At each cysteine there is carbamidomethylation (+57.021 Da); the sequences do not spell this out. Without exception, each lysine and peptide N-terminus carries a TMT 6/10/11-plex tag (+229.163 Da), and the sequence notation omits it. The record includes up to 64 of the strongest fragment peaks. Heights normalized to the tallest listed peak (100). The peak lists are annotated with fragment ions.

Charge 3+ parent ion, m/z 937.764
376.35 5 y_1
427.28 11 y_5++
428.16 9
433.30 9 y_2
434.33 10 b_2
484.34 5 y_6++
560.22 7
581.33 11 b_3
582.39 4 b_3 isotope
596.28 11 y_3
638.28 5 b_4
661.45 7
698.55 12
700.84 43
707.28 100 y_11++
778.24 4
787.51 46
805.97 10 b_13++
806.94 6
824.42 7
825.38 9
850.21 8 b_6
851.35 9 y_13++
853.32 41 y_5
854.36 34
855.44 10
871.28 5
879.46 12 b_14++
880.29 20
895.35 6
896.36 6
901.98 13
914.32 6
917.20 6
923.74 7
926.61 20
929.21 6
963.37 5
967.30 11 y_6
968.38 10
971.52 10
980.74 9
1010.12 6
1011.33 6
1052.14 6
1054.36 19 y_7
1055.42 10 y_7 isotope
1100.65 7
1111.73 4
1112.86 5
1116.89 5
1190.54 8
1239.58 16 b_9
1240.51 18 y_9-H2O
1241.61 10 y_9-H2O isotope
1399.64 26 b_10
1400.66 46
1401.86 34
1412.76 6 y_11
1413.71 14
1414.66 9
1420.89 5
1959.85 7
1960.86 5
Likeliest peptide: GFFGPDCTQCPGGFSNPCYGK 0.99
Mods: only the fixed ones
Chemical formula: C118[13C]8H181N29[15N]2O36S3
Explained intensity: 43%
Bonds covered: 14 of 20
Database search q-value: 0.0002
Protein match: Stabilin-1 (Stab1, Q8R4Y4)
Organism: Mus musculus
Neutral mass: 2810.270 Da
Order not shown by the fragments: G1-F2, P5-D6, C7-T8, P11-G13, P17-C18

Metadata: The origin of the sample is Mus musculus. The sample: material: liver; strain: Collaborative Cross inbred strains (mixed); mixed: 10 Collaborative Cross mice of both sexes plus pooled reference channel. enzyme=trypsin. Precursors were fragmented using CID; instrument: Orbitrap Fusion Lumos. Fragment tolerance: 0.5 m/z.